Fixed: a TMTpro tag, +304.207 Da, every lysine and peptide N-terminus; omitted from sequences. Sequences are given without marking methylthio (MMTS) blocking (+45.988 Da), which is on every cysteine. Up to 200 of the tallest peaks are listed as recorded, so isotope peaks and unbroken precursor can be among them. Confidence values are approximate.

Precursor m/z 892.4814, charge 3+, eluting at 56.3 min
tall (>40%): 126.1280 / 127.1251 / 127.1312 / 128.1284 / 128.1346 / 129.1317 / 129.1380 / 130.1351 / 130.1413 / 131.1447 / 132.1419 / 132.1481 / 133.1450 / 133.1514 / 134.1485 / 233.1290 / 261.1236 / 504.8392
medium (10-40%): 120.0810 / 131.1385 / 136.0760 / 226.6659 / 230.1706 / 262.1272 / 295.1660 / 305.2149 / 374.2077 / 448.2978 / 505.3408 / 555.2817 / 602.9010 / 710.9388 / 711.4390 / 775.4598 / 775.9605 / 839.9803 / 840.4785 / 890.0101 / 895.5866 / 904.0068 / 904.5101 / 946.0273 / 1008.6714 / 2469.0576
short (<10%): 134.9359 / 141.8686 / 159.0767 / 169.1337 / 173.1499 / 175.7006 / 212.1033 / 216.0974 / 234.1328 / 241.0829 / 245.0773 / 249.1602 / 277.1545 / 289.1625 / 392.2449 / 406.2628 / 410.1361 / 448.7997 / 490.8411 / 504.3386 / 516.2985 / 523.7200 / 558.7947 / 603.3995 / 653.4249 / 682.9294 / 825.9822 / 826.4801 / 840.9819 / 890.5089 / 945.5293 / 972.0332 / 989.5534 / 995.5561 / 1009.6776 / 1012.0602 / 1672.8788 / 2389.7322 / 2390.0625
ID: TGKIPVTDEEQTNVPYIY [firm]
Modifications: only the fixed ones; Elemental formula: C109[13C]14H193N23[15N]4O38; Matched intensity: 74%; Species: Homo sapiens; Measured neutral mass: 2674.422 Da; Residues the ladder does not order: G2-K3, P5-V6, T12-V14, P15-Y16, I17-Y18
Marked peaks: 126.13 tag reporter, 127.13 tag reporter, 127.13 tag reporter, 128.13 tag reporter, 128.13 tag reporter, 129.13 tag reporter, 129.14 tag reporter, 130.14 tag reporter, 130.14 tag reporter, 131.14 tag reporter, 131.14 tag reporter, 132.14 tag reporter, 132.15 tag reporter, 133.15 tag reporter, 133.15 tag reporter, 134.15 tag reporter, 136.08 imm(Y), 277.15 y2-H2O, 295.17 y2, 305.21 tag ion, 374.21 internal-PYI, 406.26 b1, 448.30 b3++, 448.80 b3++ 13C, 504.84 b4++, 505.34 b4++ 13C, 555.28 y4, 602.90 b6++, 603.40 b6++ 13C, 653.42 b7++, 710.94 b8++, 711.44 b8++ 13C, 775.46 b9++, 775.96 b9++ 13C, 839.98 b10++, 840.48 b10++ 13C, 840.98 b10++ 13C2, 895.59 b3, 904.01 b11++, 904.51 b11++ 13C, 945.53 b12-H2O++, 946.03 b12-NH3++, 1008.67 b4, 1009.68 b4 13C

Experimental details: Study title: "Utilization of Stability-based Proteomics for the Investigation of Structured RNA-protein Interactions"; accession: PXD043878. Taxonomy: Homo sapiens. Protein cleavage by trypsin. Acquired on Orbitrap Exploris 480 with HCD.